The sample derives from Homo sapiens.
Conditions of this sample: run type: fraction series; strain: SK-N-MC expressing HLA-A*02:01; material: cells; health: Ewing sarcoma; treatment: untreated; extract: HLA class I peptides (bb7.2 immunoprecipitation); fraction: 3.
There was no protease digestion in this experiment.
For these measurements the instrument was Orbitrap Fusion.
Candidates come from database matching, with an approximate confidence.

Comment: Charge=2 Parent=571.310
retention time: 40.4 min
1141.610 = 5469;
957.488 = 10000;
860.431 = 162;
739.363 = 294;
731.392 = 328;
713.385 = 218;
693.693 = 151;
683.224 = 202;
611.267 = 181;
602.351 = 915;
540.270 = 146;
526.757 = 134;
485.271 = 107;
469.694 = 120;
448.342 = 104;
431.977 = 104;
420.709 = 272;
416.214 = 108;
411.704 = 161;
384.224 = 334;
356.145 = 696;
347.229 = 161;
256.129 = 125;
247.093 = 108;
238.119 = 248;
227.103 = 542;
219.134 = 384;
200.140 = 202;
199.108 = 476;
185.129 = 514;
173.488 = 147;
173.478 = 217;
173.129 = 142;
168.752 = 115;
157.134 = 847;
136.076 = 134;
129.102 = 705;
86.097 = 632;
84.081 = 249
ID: ALPEEPSAKTV
How sure: 0.99
Mods: none
Protein match: Ubiquitin carboxyl-terminal hydrolase 14 (USP14, P54578)
Protein positions: 77-87
Observed mass: 1140.605 Da
Annotated peaks: imm K-NH3 = 84.081 | imm L/I = 86.097 | a2+ = 157.134 | b2+ = 185.129 | int(PE-CO) = 199.108 | int(AK) = 200.140 | y2+ = 219.134 | int(PE) = 227.103 | int(PSA-H2O) = 238.119 | int(PSA) = 256.129 | y3+ = 347.229 | int(PEE) = 356.145 | int(PSAK) = 384.224 | int(PSAKT) = 485.271 | b5+ = 540.270 | y6+ = 602.351 | int(PEEPSA) = 611.267 | y7-H2O+ = 713.385 | y7+ = 731.392 | y8+ = 860.431 | y9+ = 957.488 | precursor+ = 1141.610